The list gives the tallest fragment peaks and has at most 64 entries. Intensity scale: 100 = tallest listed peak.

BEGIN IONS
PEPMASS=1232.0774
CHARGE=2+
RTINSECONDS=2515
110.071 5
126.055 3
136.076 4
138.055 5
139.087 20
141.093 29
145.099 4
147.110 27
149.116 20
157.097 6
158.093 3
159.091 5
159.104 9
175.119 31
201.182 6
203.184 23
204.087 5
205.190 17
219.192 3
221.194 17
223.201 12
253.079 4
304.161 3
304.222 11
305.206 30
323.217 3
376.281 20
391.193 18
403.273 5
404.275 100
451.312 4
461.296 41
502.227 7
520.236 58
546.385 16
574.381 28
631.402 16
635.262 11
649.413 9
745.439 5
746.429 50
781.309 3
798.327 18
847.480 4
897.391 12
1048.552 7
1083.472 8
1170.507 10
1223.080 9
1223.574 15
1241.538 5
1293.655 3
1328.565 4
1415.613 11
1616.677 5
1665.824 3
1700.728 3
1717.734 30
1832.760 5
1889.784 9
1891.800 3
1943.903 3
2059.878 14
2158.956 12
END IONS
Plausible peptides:
#1 [iTRAQ8plex]-VGLGN[Deamidated]TSNSSASWVYDESER: secure, 99%
PTMs: an iTRAQ 8-plex tag on the N-terminus and deamidation on N5
Molecular formula: C97[13C]7H159N28[15N]O40
Precursor mass error: -4.1 ppm
Residues the ladder does not order: S7-N8
Peak labels:
136.076,Y immonium
158.093,y1-NH3
159.091,W immonium
175.119,y1
304.161,y2
376.281,a1
391.193,y3
404.275,b1
461.296,b2
502.227,y4-H2O
520.236,y4
546.385,a3
574.381,b3
631.402,b4
635.262,y5
746.429,b5
781.309,y6-NH3
798.327,y6
847.480,b6
897.391,y7
1048.552,b8
1083.472,y8
1170.507,y9
1223.080,p-H2O^2
1223.574,p-NH3^2
1241.538,y10
1293.655,b11
1328.565,y11
1415.613,y12
1616.677,y14
1665.824,b14
1700.728,y15-NH3
1717.734,y15
1832.760,y16
1889.784,y17
1943.903,b16
2059.878,y19

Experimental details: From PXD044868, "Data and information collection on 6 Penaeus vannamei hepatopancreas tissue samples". The specimen is from Penaeus vannamei. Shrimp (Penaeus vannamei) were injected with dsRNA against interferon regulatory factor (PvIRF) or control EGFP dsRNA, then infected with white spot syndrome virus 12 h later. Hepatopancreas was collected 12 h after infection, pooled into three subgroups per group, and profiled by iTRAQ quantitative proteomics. Sample details: material: hepatopancreas; treatment: white spot syndrome virus infection; time: 12 h post infection. Protein digestion was performed with trypsin. The experiment used Q Exactive HF as its mass spectrometer.